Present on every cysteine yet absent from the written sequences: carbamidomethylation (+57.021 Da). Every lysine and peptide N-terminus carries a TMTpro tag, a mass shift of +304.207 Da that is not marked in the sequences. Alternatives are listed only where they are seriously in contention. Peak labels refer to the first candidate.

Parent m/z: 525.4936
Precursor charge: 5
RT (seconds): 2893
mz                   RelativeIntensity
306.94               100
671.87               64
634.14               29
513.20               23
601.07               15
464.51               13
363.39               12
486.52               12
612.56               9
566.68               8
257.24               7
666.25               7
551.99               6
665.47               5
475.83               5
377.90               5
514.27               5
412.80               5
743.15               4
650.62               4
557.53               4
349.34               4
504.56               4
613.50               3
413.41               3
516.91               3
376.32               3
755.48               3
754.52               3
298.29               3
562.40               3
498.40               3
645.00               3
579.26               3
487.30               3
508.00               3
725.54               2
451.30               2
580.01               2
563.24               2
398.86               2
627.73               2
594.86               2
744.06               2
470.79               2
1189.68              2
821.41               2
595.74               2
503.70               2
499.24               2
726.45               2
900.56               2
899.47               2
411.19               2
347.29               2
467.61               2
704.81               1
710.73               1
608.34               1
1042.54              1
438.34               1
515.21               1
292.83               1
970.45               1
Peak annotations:
| m/z | ion |
|---|---|
| 464.51 | y8 2+ |
| 601.07 | y16 3+ |
| 634.14 | y17 3+ |
| 376.32 | b1 |
| 257.24 | b2 2+ |
| 725.54 | b4 |
| 363.39 | b4 2+ |
| 486.52 | b6 2+ |
| 557.53 | b8 2+ |
| 566.68 | b13 3+ |
| 306.94 | b3 2+ or y5 2+ |
| 513.20 | b2 or b7-H2O 2+ |
| 612.56 | y5 or b3 |
ID: AHVIVM[+15.9949]AATN[+0.9840]RPNSIDPALRR
P(correct): 50%
Alternative assignments: AHVIVM[+15.9949]AATNRPN[+0.9840]SIDPALRR (20%); other (30%)
Same sequence; the site is what is uncertain.
Precursor neutral mass: 2622.432 Da

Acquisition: Source species: Homo sapiens. Sample conditions: strain: HEK293T; material: cell lysate, soluble fraction after heating; treatment: thermal gradient 42-62 °C (PISA); fraction: 2. Peptides were produced with trypsin as the protease. Acquisition details: instrument Orbitrap Eclipse, fragmentation CID. Fragment m/z values are accurate only to about 0.5.